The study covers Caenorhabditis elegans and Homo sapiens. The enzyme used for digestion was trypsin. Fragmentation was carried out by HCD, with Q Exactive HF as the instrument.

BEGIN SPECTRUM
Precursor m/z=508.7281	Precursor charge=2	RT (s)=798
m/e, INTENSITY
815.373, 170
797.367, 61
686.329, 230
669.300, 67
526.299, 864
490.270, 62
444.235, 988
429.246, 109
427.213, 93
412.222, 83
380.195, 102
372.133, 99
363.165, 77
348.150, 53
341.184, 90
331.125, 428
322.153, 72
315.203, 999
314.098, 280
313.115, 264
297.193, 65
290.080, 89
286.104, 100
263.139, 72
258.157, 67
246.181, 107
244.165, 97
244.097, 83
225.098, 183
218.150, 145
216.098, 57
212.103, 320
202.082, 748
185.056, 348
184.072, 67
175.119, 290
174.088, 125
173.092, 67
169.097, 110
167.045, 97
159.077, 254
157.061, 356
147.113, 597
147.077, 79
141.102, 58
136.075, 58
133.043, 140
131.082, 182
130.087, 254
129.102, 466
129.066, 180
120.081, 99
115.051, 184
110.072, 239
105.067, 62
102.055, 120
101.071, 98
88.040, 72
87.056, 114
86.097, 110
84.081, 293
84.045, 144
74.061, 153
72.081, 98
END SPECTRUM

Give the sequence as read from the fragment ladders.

With m/z 508.7281 and charge 2+, the precursor has a neutral mass of 1015.442 Da.

y ions read from the C-terminal end; the starting point is water plus a proton (19.018):
y1 147.113: +128.095 = K
y2 218.150: +71.037 = A
y3 315.203: +97.053 = P
y4 429.246: +114.043 = N
y5 526.299: +97.053 = P
y6 686.329: +160.030 = C(+57.02)
y7 815.373: +129.044 = E
Last y ion to whole peptide (MH+): 201.08 = maybe N + S; order not shown

b ions read from the N-terminal end; the starting point is a proton (1.007):
b2 202.082: +201.075 = maybe N + S; order not shown
b3 331.125: +129.043 = E

The steps fix [201.075 Da]EC(+57.02)PNPAK, where a mass stands for residues that they leave open.

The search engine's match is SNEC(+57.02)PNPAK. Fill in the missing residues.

201.075: SN, 201.075 by calculation
Calculated mass 1015.439 Da; observed 1015.442 Da.

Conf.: firm
Peak annotations: 84.045 imm(E-H2O) | 84.081 imm(K-NH3) | 87.056 imm(N) | 102.055 imm(E) | 129.102 y1-H2O+ | 130.087 y1-NH3+ | 133.043 imm(C(cam)) | 141.102 internal PA-CO | 147.113 y1+ | 169.097 internal PA | 174.088 a2+ | 184.072 b2-H2O+ | 185.056 b2-NH3+ | 202.082 b2+ | 212.103 internal PN | 218.150 y2+ | 290.080 internal EC(+57.02) | 297.193 y3-H2O+ | 313.115 b3-H2O+ | 314.098 b3-NH3+ | 315.203 y3+ | 331.125 b3+ | 372.133 internal C(+57.02)PN | 380.195 internal PNPA | 412.222 y4-NH3+ | 429.246 y4+ | 526.299 y5+ | 669.300 y6-NH3+ | 686.329 y6+ | 797.367 y7-H2O+ | 815.373 y7+